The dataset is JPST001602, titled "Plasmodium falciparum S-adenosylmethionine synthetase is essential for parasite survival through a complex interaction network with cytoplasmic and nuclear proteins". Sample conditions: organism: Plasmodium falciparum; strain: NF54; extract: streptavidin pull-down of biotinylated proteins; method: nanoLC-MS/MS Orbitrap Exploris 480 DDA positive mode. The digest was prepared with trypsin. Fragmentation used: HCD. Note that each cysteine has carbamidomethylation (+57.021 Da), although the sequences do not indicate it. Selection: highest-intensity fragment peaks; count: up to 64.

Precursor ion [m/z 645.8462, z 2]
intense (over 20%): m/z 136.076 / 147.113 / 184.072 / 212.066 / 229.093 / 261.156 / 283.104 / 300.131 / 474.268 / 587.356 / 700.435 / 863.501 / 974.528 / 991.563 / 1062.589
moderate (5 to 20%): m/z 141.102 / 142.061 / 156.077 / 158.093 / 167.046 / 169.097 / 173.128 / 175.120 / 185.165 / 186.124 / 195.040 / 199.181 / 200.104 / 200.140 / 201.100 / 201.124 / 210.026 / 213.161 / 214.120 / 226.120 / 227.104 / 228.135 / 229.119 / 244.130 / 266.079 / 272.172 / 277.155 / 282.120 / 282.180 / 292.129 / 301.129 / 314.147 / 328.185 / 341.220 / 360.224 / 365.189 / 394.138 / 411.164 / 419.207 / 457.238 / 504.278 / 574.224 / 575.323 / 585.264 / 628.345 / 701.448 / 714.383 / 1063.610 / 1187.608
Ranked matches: {"NNAQYLLNVNK": "99%"}
Formula: C56H91N17O18
Precursor error: +3.9 ppm
Explained intensity: 70%
Cleavages seen: 9 of 10
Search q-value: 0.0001
Measured neutral mass: 1289.678 Da
Explained peaks:
147.113 y1
261.156 y2
360.224 y3
474.268 y4
587.356 y5
700.435 y6
863.501 y7
991.563 y8
1062.589 y9
229.093 b2
300.131 b3
244.130 y2-NH3
457.238 y4-NH3
974.528 y8-NH3
212.066 b2-NH3
282.120 b3-H2O
283.104 b3-NH3
411.164 b4-NH3
574.224 b5-NH3
201.100 a2
186.124 int. NV-CO
200.104 int. AQ
200.140 int. LN-CO
214.120 int. NV
228.135 int. LN
277.155 int. YL
292.129 int. QY
314.147 int. NAQ
341.220 int. LLN
136.076 Imm-Y